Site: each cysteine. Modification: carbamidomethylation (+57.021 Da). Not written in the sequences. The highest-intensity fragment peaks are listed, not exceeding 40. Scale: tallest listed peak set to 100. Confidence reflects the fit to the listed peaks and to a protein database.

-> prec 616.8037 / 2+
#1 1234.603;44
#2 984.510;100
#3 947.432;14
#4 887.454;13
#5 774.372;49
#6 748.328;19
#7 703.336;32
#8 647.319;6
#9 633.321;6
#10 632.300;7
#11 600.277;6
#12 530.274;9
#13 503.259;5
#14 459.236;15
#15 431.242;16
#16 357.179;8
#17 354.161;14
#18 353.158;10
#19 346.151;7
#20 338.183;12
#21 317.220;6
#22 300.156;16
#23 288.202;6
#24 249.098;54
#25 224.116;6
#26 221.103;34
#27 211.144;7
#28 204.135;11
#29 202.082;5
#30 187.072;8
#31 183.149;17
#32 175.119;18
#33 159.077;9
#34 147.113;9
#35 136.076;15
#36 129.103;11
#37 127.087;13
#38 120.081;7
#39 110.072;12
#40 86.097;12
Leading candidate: [Gln->pyro-Glu]-QHPLAAEEQAR (prob. 99%)
Modified residues: cyclisation to pyroglutamate on the N-terminus
Precursor error: -1.4 ppm
Bonds covered: 7 of 10
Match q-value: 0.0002
Protein: Glutamate--cysteine ligase (gshA, Q9HTY6)
Order not shown by the fragments: Q1-H2, E8-A10
Assigned peaks: 175.119 (y1) | 503.259 (y4) | 632.300 (y5) | 703.336 (y6) | 774.372 (y7) | 887.454 (y8) | 984.510 (y9) | 249.098 (b2) | 346.151 (b3) | 459.236 (b4) | 530.274 (b5) | 221.103 (a2) | 431.242 (a4) | 183.149 (internal-PL-CO) | 211.144 (internal-PL) | 86.097 (imm L/I) | 110.072 (imm H)

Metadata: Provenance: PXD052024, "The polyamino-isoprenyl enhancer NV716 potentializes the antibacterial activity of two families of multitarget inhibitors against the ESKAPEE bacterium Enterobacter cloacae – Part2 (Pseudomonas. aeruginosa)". The sample analysed here came from Pseudomonas aeruginosa BWHPSA046. Lysate (1 mg/mL) incubated with CyC32yne 200 µM or DMSO overnight; click reaction with desthiobiotin-PEG3-azide; acetone precipitation; streptavidin enrichment; in-gel trypsin digestion; nanoLC-MS/MS on Q Exactive Plus (HCD). Experimental condition: strain: PAO1; material: total cell lysate; extract: streptavidin enrichment of desthiobiotin-clicked proteins. The enzyme used for digestion was trypsin. The spectra were recorded on Q Exactive Plus. Fragment m/z values are singly charged equivalents where a charge could be assigned, and as recorded otherwise.